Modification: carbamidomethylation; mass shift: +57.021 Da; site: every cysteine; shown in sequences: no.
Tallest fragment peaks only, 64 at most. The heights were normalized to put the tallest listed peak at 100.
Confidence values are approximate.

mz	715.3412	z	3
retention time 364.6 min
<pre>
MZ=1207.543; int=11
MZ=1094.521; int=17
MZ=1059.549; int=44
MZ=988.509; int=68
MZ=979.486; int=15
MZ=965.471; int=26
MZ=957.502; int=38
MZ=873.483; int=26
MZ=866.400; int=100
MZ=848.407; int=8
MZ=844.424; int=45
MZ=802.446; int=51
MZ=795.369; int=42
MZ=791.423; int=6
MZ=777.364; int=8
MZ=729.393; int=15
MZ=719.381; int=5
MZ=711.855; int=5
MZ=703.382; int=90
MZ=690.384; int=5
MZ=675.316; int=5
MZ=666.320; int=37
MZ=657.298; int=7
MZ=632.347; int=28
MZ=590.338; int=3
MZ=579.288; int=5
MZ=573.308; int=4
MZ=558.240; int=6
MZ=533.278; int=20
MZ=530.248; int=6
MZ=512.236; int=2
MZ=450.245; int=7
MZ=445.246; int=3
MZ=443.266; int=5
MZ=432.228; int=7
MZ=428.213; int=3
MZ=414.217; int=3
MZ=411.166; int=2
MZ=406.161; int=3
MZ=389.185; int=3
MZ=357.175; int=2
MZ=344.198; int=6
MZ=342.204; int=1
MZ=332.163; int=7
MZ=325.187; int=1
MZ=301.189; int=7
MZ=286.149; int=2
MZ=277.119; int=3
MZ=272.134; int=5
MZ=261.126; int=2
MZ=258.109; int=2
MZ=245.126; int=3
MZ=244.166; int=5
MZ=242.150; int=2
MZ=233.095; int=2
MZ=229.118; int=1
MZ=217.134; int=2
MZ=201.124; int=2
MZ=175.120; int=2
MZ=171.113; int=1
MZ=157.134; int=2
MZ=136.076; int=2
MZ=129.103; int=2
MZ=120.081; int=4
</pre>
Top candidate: EMAPFVVFEEVAESEFQR, 0.99
Mods: none | Molecular formula: C97H142N22O31S | Precursor mass error: +4.0 ppm | Matched intensity: 34% | Bond coverage: 9 of 17 | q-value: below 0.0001 | Protein match: Putative SUMO activating enzyme (BN1205_009270, B9QHY6) | Species: Toxoplasma gondii | Order not shown by the fragments: E1-V6, V7-E9, F16-Q17
Peaks accounted for:
120.08: immonium F
175.12: y1
233.10: a2
286.15: y2-17
344.20: int(PFV)
389.19: y6-18^2+
406.16: int(FEE)
411.17: b4-18
443.27: int(PFVV)
450.25: y3
558.24: b5-18
579.29: y4
657.30: b6-18
666.32: y5
675.32: b6
719.38: int(PFVVFE)
795.37: y6
866.40: y7
965.47: y8
1094.52: y9

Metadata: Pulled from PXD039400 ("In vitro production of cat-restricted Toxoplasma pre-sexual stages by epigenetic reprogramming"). Species in the dataset: Homo sapiens and Toxoplasma gondii RH. Experimental condition: strain: RH AP2XII-1 mAID / AP2XI-2 mAID; material: infected human foreskin fibroblast cells; genotype: AP2XII-1 and AP2XI-2 conditional double knockdown (auxin-inducible degron); treatment: indole-3-acetic acid (AP2 depletion); time: 48 h; medium: DMEM with 10% fetal bovine serum. Protein digestion was performed with trypsin. Instrument = Q Exactive HF.